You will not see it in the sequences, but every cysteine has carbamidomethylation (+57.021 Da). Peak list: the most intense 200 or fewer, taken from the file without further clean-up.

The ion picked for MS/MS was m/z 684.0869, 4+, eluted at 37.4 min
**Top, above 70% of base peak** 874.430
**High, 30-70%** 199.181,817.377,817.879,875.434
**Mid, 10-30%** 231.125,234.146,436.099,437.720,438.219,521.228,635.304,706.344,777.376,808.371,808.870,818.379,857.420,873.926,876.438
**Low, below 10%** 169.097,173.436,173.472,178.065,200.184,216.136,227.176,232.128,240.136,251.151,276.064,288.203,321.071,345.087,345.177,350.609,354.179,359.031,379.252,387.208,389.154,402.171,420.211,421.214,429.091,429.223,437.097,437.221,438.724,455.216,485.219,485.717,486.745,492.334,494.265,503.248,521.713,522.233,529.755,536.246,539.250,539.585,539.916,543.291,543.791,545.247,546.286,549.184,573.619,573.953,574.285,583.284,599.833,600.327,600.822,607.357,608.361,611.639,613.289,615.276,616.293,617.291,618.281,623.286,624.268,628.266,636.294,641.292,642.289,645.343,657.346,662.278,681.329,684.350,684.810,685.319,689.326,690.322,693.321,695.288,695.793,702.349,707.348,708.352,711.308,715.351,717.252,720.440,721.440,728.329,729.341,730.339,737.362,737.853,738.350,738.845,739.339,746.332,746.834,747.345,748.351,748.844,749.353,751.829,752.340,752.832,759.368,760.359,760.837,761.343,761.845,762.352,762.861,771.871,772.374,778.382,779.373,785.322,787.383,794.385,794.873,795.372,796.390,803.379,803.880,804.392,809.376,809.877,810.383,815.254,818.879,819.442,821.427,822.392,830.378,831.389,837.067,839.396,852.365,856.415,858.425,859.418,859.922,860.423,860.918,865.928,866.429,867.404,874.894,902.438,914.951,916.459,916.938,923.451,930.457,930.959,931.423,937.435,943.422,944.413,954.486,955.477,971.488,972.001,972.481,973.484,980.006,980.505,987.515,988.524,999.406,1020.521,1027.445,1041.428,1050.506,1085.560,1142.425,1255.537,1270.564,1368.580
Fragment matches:
y2 +SK 234.15
y4 +GE 420.21
y6 +NT 635.30
y7 +A 706.34
y8 +A 777.38
y9 +P 874.43
y9^2+ 437.72
y10 +I 987.52
y10^2+ 494.27
y16^2+ 865.93
y17^2+ +D 923.45
y18^2+ +L 980.01
b2 +LI 227.18
b3 +C 387.21
b5 +CD 662.28
b11 1368.58
b12^2+ +K 748.84
b13^2+ +H 817.38
b13^3+ 545.25
b14^2+ +L 873.93
b15^2+ +I 930.46
b19^3+ 738.35
y2-H2O 216.14
y3-H2O 345.18
y5-H2O 503.25
y6-H2O 617.29
y6-NH3 618.28
y7-NH3 689.33
y8-H2O 759.37
y8-NH3 760.36
y9-H2O 856.42
y16-NH3^2+ 857.42
y17-NH3^2+ 914.95
y18-NH3^2+ 971.49
y20-NH3^2+ 1085.56
b13-H2O^2+ 808.37
b13-NH3^2+ 808.87
a2 199.18
internal PA 169.10
internal PAA 240.14
internal HL 251.15
internal CD 276.06
internal CC 321.07
internal PAAN 354.18
internal CDI 389.15
internal CCD 436.10
internal KHLI 492.33
internal ICCD 549.18
a2 M+1 200.18
y4 M+1 421.21
y9^2+ M+1 438.22
y9^2+ M+2 438.72
y7 M+1 707.35
y7 M+2 708.35
y8 M+1 778.38
b13-NH3^2+ M+1 809.38
b13-NH3^2+ M+2 809.88
b13-NH3^2+ M+3 810.38
b13^2+ M+1 817.88
b13^2+ M+2 818.38
b13^2+ M+3 818.88
y16^2+ M+1 866.43
y9 M+1 875.43
y9 M+2 876.44
b15^2+ M+1 930.96
y18^2+ M+1 980.51
y10 M+1 988.52
ID: LICCDILDVLDKHLIPAANTGESK with a calcium ion in place of two protons (+37.947 Da) (unlocalised)
Conf.: 90%
Other candidates: nothing close
Protein match: 14-3-3 protein epsilon (Ywhae, P62259)
Taxon: Mus musculus
Observed mass: 2732.318 Da

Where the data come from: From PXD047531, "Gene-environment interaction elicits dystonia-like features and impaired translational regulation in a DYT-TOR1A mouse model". Sample from Mus musculus. Sample details: material: cerebral cortex; treatment: naive (no nerve injury); fraction: 5. Protease: trypsin. These are HCD spectra acquired on Orbitrap Fusion.